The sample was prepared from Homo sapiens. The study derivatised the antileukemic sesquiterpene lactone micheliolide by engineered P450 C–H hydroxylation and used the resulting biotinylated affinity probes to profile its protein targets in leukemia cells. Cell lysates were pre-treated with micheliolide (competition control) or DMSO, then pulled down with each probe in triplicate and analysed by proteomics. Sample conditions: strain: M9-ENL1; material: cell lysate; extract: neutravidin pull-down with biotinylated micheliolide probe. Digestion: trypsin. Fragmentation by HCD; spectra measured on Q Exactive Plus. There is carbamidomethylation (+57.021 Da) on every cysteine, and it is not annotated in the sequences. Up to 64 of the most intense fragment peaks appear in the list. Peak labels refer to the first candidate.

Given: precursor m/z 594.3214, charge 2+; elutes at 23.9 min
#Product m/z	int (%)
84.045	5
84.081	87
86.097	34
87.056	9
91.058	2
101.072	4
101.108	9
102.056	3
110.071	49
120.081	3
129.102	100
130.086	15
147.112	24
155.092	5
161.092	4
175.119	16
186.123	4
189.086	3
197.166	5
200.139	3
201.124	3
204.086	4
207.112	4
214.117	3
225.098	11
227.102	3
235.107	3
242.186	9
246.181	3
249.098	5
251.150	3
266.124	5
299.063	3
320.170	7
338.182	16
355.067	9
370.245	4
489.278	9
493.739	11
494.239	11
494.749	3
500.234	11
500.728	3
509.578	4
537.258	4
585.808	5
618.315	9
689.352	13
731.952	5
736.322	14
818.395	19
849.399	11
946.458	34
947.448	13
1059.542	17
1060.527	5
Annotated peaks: 175.12 y1+, 489.28 y4+, 618.32 y5+, 689.35 y6+, 818.40 y7+, 946.46 y8+, 1059.54 y9+, 242.19 b2+, 370.25 b3+, 101.11 a1+, 585.81 parent-NH3++, 84.05 E-H2O immonium, 84.08 K-NH3 immonium, 86.10 L/I immonium, 87.06 N immonium, 101.07 Q immonium, 102.06 E immonium
Best match: KLQEAESNLR
Estimated confidence: firm, 99%
Modifications: none; Elemental formula: C49H86N16O18; Calculated mass: 1186.6306 Da; Error: -2.0 ppm; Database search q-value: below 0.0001; Taxon: Homo sapiens; Precursor neutral mass: 1186.628 Da; Residues the ladder does not order: S7-L9